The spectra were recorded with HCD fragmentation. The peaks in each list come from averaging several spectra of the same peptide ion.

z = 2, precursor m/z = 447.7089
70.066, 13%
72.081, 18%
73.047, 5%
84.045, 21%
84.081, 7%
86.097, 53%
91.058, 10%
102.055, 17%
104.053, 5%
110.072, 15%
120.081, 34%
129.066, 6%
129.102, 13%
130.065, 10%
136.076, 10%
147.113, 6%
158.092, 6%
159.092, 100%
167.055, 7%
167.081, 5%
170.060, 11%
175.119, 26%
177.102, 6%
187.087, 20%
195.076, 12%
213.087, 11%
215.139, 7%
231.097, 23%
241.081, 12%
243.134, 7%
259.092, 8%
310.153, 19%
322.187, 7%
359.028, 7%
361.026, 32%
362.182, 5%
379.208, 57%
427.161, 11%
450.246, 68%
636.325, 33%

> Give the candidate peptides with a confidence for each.
EEWAGFR (confidence 0.99)

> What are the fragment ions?
ion	m/z
y1+	175.119
y2+	322.187
y3+	379.208
y4+	450.246
y5+	636.325
b2+	259.092
y1-NH3+	158.092
y3-NH3+	362.182
y5-NH3++	310.153
b2-H2O+	241.081
b3-H2O+	427.161
a1+	102.055
a2+	231.097
int. AG	129.066
imm E-H2O	84.045
imm F	120.081
imm W	159.092

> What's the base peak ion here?
m/z 159.092 = imm W; the immonium ion of tryptophan.